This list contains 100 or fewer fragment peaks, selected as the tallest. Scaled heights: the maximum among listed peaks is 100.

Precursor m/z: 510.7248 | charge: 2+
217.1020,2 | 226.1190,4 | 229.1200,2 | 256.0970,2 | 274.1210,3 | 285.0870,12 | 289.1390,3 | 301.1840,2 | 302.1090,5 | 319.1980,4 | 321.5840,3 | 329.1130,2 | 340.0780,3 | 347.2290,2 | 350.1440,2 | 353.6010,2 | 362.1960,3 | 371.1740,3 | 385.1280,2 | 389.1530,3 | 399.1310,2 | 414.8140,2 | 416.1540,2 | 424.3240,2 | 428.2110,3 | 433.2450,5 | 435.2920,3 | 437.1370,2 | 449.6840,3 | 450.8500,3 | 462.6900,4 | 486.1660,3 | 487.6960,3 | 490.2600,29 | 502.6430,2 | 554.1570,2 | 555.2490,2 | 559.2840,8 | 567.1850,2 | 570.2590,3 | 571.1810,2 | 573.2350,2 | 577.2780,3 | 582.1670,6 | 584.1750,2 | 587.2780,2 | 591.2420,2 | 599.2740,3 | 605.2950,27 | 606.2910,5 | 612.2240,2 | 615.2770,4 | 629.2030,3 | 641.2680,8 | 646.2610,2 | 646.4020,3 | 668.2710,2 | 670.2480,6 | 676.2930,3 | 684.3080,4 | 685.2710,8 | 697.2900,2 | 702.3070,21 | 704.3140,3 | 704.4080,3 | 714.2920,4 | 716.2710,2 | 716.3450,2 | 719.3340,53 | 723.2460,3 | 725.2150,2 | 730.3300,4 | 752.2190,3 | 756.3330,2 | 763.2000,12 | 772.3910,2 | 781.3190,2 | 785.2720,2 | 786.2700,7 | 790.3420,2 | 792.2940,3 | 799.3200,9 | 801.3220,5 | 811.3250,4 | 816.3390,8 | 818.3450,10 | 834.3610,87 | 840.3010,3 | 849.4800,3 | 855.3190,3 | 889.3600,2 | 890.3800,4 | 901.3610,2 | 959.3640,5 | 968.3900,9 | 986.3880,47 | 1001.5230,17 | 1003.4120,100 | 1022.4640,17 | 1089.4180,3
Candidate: WDNN[+0.9840]GNTAK - very strong, 99%
Mods: deamidation on N4
Elemental formula: C42H61N13O17
Intensity explained: 36%
Bond coverage: 6 of 8
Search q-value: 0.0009
Organism: Flavobacterium johnsoniae
Precursor neutral mass: 1019.435 Da
Stretches of unproven order: T7-K9
Peak assignments: 274.1210 is a2, 301.1840 is y3-H2O, 302.1090 is b2, 319.1980 is y3, 399.1310 is b3-NH3, 416.1540 is b3, 433.2450 is y4, 490.2600 is y5, 571.1810 is b5-NH3, 587.2780 is y6-H2O, 605.2950 is y6, 702.3070 is y7-NH3, 719.3340 is y7, 785.2720 is b7-H2O, 786.2700 is b7-NH3, 816.3390 is y8-H2O, 834.3610 is y8

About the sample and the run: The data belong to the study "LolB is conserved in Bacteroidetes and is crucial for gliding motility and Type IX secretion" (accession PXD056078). This sample is of Flavobacterium johnsoniae origin. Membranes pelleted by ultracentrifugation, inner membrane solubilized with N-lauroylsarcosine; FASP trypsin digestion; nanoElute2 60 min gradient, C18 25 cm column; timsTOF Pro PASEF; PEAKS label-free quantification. Proteins were digested with trypsin. Measurements were performed with timsTOF Pro as the instrument.